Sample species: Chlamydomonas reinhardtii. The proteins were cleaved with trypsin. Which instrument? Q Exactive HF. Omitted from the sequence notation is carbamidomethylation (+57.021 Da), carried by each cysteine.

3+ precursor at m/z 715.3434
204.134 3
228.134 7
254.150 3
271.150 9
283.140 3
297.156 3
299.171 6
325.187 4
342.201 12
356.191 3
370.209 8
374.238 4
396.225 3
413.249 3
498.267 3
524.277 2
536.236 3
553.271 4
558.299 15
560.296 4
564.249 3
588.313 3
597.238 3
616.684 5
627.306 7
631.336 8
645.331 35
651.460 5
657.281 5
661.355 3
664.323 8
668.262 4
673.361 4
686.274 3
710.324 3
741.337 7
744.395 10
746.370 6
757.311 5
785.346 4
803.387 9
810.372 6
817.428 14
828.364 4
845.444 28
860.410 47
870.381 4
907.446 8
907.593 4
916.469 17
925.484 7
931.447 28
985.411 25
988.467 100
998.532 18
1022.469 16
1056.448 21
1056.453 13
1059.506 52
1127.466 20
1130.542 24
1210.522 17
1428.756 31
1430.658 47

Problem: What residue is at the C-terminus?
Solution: Arginine, i.e. R.

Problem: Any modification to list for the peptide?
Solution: The answer is yes: cyclisation to pyroglutamate on the N-terminus.

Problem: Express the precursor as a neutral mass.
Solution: 2143.008 Da, where the mass equals 3 times (m/z − 1.00728).

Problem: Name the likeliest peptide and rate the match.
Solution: (pyro)-QHLQHNEDAATATVSPSAQR
Posterior probability: 99%

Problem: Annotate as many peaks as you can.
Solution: 558.299 -> y5, 564.249 -> b10²⁺, 627.306 -> b5, 645.331 -> y6, 741.337 -> b6, 744.395 -> y7, 785.346 -> b15-NH3²⁺, 845.444 -> y8, 870.381 -> b7, 916.469 -> y9, 985.411 -> b8, 1056.448 -> b9, 1127.466 -> b10, 1210.522 -> b11-H2O
Likely also present: GVAAAAGAGGDAGEAVGK/2 at m/z 714.86, with 204.134 -> y2, 228.134 -> b3, 299.171 -> b4, 370.209 -> b5, 374.238 -> y4, 498.267 -> b7, 631.336 -> y7, 746.370 -> y8, 803.387 -> y9, 860.410 -> y10, 931.447 -> y11, 988.467 -> y12, 1059.506 -> y13, 1130.542 -> y14